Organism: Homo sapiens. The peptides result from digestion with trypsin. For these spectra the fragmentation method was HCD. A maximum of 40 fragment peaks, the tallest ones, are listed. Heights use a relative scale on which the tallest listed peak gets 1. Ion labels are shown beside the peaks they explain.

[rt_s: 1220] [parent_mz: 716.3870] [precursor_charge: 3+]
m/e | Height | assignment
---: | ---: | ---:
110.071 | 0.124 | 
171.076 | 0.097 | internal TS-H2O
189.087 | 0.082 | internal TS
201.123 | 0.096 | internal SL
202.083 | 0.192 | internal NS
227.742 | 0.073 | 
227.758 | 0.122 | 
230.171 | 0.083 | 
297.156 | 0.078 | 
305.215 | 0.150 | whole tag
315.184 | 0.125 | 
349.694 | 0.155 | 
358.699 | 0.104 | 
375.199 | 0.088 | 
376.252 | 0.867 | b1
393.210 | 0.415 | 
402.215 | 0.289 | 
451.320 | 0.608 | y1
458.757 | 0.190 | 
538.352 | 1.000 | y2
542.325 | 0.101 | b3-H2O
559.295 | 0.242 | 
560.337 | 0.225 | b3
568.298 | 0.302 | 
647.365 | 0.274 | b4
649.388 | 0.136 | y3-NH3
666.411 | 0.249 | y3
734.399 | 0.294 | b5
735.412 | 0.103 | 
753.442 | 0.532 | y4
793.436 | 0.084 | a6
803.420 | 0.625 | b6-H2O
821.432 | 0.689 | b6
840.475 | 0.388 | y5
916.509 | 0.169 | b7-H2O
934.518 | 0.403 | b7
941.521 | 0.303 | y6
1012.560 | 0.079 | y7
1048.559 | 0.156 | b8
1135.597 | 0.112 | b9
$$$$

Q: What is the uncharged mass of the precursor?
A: The m/z less the proton mass (1.00728), all multiplied by 3, is 2146.139 Da.

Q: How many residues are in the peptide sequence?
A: The peptide is 16 residues long.

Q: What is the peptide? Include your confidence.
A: [TMTpro]-APSSSSLNSATSSQSK[TMTpro]
Confidence: 99%
Other candidates: none

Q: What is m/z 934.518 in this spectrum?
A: The peak at m/z 934.518 comes from b7, that is, the first 7 residues (APSSSSL), charge 1+.